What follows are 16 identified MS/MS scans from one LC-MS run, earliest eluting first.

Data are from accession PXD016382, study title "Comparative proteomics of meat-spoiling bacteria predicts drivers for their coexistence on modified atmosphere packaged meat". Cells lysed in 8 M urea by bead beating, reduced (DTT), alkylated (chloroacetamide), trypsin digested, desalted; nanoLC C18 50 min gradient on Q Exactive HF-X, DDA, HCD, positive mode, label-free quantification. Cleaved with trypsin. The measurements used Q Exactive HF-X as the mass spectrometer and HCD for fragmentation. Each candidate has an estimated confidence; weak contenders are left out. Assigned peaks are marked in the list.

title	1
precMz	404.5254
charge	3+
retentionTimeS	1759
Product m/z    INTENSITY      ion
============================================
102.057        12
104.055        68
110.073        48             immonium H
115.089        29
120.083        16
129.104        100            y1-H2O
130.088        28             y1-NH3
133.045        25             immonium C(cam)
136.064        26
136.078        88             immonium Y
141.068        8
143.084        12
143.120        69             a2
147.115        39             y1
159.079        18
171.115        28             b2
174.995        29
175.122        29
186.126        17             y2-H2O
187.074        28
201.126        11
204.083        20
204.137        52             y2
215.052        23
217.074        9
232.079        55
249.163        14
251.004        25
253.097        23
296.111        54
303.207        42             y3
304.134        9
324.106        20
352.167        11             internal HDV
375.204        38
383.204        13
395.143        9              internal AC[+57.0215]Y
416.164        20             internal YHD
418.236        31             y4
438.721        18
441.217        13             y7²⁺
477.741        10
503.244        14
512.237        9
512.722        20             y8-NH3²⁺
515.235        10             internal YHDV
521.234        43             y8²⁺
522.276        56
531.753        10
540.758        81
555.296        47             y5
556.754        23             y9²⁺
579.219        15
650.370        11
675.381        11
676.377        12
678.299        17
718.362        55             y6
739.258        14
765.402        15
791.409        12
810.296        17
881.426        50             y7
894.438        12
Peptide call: VAC[+57.0215]YYHDVGK
Certainty: 0.90
Alternatives: none
Chemical formula: C54H78N14O16S; Precursor error: +8.5 ppm; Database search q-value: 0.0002

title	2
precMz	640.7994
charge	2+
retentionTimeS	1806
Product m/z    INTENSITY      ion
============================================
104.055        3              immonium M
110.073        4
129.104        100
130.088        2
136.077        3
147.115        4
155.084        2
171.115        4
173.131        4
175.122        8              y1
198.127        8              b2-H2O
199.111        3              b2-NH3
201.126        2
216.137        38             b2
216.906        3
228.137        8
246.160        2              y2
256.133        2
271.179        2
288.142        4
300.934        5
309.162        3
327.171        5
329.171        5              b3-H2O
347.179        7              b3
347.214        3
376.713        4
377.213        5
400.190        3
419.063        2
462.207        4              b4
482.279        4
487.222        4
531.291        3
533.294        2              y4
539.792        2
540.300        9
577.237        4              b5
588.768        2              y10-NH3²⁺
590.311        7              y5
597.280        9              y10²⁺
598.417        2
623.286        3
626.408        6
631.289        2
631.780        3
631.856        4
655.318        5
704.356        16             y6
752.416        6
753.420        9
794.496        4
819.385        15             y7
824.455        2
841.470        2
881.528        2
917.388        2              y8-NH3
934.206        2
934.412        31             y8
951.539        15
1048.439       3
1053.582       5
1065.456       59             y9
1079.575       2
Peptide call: SKMDDNGWTAR
Certainty: 0.99
Alternatives: none
Chemical formula: C52H81N17O19S; Precursor error: +17.7 ppm; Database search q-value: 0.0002

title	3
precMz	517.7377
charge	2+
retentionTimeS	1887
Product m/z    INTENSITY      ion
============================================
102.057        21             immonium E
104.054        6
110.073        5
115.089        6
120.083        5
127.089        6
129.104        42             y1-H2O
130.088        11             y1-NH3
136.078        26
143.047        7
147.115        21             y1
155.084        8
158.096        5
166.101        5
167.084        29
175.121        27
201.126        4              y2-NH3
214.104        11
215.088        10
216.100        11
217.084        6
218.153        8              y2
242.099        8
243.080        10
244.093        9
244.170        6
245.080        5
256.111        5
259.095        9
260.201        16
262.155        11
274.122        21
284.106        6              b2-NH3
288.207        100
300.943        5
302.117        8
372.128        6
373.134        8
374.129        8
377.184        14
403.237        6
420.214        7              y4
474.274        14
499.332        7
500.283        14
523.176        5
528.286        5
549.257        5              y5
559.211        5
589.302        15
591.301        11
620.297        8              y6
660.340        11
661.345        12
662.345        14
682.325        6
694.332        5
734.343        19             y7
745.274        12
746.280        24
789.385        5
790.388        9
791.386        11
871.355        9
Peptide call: NWNAESDAK
Certainty: 0.90
Alternatives: none
Chemical formula: C43H63N13O17; Precursor error: +13.9 ppm; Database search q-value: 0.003

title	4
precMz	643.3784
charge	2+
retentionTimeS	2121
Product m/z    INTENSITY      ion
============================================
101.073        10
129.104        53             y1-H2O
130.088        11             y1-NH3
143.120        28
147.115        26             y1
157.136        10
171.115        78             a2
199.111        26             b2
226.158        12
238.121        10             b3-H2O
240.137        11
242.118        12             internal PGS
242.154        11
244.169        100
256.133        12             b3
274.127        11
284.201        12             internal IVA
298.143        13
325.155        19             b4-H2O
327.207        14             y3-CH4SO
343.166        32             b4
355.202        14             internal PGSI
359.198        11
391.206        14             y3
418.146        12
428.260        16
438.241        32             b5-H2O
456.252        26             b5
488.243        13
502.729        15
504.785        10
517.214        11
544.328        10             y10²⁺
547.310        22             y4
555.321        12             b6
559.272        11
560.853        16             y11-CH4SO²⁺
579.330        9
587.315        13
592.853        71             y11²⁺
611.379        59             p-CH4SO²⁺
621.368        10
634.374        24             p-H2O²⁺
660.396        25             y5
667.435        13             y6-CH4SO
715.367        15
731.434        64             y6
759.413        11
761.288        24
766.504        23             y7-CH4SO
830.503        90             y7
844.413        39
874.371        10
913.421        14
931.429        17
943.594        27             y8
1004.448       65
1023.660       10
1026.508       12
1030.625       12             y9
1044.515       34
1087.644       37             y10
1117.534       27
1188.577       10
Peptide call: TPGSIVAIRPM[+15.9949]K
Certainty: 0.99
Alternatives: none
Chemical formula: C56H100N16O16S; Precursor error: +15.4 ppm; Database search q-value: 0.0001

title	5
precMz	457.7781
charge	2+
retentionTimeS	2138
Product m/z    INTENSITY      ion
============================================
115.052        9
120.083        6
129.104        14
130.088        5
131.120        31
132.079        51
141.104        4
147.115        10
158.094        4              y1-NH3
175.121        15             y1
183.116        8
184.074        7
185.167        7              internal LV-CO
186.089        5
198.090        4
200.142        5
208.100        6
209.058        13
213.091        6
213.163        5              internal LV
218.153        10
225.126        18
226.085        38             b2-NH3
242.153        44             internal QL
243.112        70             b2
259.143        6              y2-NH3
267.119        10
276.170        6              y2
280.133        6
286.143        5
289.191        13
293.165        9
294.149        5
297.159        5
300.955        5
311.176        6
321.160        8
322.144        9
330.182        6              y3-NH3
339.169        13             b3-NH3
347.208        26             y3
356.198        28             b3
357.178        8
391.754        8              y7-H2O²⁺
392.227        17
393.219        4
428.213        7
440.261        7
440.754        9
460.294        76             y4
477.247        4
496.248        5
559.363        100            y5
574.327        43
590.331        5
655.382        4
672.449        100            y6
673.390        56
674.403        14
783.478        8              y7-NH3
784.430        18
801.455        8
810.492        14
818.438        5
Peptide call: NQLVIATR
Certainty: 0.90
Alternatives: none
Chemical formula: C39H71N13O12; Precursor error: +7.8 ppm; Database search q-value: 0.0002; Taxon: Carnobacterium divergens

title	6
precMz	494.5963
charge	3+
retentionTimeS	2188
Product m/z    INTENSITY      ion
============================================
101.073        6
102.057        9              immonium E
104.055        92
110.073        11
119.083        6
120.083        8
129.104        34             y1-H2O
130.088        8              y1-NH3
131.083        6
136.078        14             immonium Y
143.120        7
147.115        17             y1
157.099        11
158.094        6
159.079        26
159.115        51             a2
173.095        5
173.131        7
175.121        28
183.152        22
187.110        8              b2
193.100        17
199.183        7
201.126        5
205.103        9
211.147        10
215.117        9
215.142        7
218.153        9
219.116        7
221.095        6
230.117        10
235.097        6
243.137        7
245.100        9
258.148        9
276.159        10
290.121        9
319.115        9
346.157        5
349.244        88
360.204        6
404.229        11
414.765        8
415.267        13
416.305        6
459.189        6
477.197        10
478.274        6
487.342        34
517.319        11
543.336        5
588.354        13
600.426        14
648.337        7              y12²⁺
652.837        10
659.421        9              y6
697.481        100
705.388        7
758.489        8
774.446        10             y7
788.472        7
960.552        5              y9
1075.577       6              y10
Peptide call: SVGYDSVDIEAAKK
Certainty: 0.90
Alternatives: none
Chemical formula: C64H104N16O24; Precursor error: +17.6 ppm; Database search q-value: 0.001
Apparently also in the isolation window: TGMPIALKR, 2+, precursor 493.80. Ions: 159.079 is b2 | 175.121 is y1 | 290.121 is b3 | 416.305 is y3 | 487.342 is y4 | 600.426 is y5 | 697.481 is y6

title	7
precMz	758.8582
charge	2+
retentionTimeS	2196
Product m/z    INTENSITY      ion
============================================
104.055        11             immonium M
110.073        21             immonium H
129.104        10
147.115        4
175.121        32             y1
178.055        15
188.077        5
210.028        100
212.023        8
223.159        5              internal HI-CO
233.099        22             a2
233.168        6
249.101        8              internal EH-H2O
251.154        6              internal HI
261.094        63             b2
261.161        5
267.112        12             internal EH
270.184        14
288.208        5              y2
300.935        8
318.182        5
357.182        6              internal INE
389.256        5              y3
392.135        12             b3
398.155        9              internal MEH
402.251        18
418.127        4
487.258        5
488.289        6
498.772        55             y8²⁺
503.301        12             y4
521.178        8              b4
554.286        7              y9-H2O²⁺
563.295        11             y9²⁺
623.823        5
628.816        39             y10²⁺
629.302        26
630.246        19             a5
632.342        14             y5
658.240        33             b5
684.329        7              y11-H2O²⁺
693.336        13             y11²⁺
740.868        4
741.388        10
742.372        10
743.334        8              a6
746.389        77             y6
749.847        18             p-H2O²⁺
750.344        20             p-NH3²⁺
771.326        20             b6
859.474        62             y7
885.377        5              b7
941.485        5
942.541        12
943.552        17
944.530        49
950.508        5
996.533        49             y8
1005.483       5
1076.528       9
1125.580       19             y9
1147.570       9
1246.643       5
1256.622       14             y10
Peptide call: MEMEHINENTIR
Certainty: 0.99
Alternatives: none
Chemical formula: C61H101N19O22S2; Precursor error: +13.7 ppm; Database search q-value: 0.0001

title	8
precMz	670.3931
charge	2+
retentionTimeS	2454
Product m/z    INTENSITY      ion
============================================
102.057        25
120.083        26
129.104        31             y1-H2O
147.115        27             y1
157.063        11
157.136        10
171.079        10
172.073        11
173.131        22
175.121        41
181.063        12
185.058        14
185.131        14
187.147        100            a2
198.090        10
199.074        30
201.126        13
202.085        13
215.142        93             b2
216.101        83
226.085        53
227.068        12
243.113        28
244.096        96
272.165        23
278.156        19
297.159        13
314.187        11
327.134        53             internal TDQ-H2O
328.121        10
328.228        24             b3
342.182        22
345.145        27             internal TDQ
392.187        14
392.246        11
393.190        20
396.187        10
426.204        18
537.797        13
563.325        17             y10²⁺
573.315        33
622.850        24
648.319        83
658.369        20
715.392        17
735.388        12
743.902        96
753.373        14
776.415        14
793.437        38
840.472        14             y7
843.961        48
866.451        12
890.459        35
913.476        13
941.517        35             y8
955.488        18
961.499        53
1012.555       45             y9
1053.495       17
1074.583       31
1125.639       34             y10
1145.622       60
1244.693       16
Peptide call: TLLATDQSHLLK
Certainty: 0.90
Alternatives: none
Chemical formula: C59H102N16O19; Precursor error: +15.6 ppm; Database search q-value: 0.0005; Taxon: Carnobacterium divergens

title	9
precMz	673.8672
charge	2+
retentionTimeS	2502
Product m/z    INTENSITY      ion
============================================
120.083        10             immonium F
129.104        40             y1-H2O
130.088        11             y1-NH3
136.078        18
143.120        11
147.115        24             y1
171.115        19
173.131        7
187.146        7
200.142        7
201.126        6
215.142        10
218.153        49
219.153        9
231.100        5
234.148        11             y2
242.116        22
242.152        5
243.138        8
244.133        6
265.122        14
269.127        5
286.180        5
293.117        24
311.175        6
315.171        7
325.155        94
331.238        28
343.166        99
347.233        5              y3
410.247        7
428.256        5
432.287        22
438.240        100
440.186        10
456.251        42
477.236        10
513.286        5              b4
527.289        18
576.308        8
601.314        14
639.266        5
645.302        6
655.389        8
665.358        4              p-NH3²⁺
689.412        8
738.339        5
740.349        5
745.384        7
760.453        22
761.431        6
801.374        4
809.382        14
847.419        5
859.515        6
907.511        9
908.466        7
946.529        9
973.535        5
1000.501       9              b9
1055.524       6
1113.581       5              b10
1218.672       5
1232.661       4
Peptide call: RQDLPGGFELSK
Certainty: 0.90
Alternatives: none
Chemical formula: C59H95N17O19; Precursor error: +15.5 ppm; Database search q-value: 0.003; Taxon: Carnobacterium divergens
Apparently also in the isolation window: IGASASVAIVTNDK, 2+, precursor 673.38. Ions: 171.115 is b2 | 242.152 is b3 | 477.236 is y4 | 576.308 is y5 | 946.529 is y9 | 1232.661 is y13

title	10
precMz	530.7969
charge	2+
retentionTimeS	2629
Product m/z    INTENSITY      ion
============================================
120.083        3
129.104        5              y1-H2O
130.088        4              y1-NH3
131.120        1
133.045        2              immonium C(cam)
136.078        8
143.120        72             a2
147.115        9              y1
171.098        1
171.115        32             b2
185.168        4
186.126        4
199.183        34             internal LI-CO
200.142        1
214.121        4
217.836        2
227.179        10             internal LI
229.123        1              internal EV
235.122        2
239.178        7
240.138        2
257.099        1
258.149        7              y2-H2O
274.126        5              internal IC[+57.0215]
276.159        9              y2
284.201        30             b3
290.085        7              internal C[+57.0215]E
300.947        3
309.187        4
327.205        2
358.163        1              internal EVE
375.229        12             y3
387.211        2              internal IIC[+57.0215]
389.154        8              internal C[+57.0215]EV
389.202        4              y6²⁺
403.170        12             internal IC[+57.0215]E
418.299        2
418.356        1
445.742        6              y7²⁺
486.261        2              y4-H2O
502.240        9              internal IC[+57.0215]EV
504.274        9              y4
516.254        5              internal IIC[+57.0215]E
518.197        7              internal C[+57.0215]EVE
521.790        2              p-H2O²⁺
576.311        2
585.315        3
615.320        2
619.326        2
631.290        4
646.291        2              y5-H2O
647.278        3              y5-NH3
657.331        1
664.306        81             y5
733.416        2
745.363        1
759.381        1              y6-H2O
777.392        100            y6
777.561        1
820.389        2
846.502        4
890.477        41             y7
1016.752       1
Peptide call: GLIIC[+57.0215]EVEK
Certainty: 0.99
Alternatives: none
Chemical formula: C46H81N11O15S; Precursor error: +14.9 ppm; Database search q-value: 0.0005; Taxon: Carnobacterium divergens

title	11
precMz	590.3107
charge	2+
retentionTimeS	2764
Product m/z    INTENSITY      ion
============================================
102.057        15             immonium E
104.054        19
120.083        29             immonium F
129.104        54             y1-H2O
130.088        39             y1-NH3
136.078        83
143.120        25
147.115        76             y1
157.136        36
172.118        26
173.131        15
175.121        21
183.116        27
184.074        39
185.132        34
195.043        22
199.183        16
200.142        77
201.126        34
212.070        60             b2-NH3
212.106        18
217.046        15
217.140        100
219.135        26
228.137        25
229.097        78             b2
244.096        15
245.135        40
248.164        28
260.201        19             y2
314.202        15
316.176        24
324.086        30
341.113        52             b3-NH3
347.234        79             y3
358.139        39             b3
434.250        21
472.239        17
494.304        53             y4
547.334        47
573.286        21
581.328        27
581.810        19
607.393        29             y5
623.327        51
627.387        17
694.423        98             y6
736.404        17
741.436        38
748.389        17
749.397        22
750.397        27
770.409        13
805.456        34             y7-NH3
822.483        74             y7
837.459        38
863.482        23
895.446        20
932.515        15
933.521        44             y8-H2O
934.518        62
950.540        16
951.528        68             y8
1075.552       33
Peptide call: NNEQSLFSIK
Certainty: 0.99
Alternatives: none
Chemical formula: C51H82N14O18; Precursor error: +11.6 ppm; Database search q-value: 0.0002; Taxon: Carnobacterium divergens
Apparently also in the isolation window: QTITIYDVAR, 2+, precursor 590.33. Ions: 175.121 is y1 | 623.327 is y5 | 736.404 is y6 | 837.459 is y7 | 950.540 is y8

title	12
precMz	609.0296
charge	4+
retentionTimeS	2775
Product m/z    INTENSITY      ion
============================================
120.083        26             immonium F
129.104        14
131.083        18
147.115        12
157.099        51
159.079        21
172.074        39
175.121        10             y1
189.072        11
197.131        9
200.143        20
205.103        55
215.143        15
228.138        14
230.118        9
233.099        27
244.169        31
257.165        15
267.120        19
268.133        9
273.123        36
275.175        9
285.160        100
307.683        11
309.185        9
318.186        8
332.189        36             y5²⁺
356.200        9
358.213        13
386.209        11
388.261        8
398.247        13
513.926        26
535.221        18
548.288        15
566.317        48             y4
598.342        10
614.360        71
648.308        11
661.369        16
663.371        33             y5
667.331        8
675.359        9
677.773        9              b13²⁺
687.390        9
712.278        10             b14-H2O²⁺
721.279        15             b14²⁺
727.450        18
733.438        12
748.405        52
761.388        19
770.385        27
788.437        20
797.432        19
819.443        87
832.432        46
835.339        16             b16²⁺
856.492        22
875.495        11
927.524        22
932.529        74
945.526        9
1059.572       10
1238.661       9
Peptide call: DSSPEKGHGNDDDSLDTPPFFR
Certainty: 0.90
Alternatives: none
Chemical formula: C103H149N29O40; Precursor error: +15.4 ppm; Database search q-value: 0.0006; Taxon: Carnobacterium divergens
Apparently also in the isolation window: NGLLASLNSTAR, 2+, precursor 608.85. Ions: 172.074 is b2 | 285.160 is b3 | 398.247 is b4 | 548.288 is y5 | 661.369 is y6 | 748.405 is y7 | 819.443 is y8 | 932.529 is y9

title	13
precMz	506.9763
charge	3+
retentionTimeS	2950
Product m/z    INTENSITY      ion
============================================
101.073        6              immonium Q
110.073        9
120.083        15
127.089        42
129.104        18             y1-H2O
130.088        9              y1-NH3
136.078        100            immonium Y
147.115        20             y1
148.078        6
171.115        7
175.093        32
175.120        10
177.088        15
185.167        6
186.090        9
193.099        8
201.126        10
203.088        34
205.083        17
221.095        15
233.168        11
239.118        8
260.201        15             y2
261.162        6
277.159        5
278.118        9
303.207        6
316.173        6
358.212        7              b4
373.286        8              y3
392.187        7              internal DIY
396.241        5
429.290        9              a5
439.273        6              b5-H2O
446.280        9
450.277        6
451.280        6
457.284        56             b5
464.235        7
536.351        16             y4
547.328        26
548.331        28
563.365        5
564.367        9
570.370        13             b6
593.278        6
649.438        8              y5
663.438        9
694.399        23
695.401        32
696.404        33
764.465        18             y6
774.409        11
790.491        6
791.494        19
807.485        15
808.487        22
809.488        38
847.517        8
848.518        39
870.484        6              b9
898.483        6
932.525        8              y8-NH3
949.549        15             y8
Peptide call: KASAVIGQDIYLLK
Certainty: 0.99
Alternatives: none
Chemical formula: C70H119N17O20; Precursor error: +16.7 ppm; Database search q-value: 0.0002; Taxon: Carnobacterium divergens
Apparently also in the isolation window: YGGAVLFGVK, 2+, precursor 505.80. Ions: 221.095 is b2 | 278.118 is b3 | 303.207 is y3 | 450.277 is y4 | 563.365 is y5 | 790.491 is y8 | 847.517 is y9

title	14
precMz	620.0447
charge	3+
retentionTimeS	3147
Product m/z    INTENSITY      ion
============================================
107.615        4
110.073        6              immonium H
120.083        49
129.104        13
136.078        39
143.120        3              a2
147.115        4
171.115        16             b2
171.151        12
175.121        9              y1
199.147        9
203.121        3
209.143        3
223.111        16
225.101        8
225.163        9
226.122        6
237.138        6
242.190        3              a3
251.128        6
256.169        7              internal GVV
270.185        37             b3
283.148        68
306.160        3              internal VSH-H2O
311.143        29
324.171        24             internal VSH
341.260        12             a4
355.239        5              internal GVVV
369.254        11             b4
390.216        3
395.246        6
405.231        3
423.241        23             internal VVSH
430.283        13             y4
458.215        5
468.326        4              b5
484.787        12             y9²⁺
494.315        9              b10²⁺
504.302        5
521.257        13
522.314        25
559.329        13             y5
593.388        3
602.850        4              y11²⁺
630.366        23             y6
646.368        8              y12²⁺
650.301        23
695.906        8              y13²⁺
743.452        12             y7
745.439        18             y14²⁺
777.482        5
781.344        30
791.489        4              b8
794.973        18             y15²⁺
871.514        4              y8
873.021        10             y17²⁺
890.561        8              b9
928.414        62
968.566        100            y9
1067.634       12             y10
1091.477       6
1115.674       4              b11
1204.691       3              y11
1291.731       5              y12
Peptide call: LGVVVVSHVPQIAEGVVR
Certainty: 0.99
Alternatives: none
Chemical formula: C84H144N24O23; Precursor error: +15.4 ppm; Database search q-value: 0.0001; Taxon: Carnobacterium divergens

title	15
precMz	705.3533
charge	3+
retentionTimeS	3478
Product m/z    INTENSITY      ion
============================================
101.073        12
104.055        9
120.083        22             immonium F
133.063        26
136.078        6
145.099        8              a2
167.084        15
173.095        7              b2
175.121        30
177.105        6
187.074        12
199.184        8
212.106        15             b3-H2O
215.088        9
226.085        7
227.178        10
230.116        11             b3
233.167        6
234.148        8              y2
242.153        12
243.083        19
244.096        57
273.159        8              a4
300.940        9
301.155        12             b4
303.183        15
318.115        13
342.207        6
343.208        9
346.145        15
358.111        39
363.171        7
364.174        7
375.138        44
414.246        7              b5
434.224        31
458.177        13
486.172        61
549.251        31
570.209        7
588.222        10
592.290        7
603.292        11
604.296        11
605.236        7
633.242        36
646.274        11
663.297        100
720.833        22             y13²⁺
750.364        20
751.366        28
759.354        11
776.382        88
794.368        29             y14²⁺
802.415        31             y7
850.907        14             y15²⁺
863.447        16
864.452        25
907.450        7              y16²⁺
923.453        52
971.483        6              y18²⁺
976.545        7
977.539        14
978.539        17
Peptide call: ATGALLFGGFDFDPERGESK
Certainty: 0.90
Alternatives: none
Chemical formula: C95H140N24O31; Precursor error: +12.5 ppm; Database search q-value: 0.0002

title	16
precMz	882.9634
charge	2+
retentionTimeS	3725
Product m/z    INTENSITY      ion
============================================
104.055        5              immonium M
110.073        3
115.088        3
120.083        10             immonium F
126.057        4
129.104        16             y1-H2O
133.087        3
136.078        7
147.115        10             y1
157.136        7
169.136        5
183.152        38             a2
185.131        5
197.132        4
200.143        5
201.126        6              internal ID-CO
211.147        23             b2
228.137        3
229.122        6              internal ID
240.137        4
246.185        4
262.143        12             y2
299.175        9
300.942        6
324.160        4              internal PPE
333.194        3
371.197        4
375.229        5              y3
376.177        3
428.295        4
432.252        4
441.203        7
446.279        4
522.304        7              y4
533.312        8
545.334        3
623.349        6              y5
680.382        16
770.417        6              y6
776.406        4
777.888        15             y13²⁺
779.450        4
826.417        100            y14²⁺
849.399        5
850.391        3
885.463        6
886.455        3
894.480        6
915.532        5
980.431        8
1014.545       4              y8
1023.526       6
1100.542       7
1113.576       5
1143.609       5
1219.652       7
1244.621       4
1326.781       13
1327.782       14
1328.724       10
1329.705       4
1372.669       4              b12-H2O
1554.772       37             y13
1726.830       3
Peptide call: LPPEGQEMLFTFIDK
Certainty: 0.99
Alternatives: none
Chemical formula: C82H125N17O24S; Precursor error: +18.0 ppm; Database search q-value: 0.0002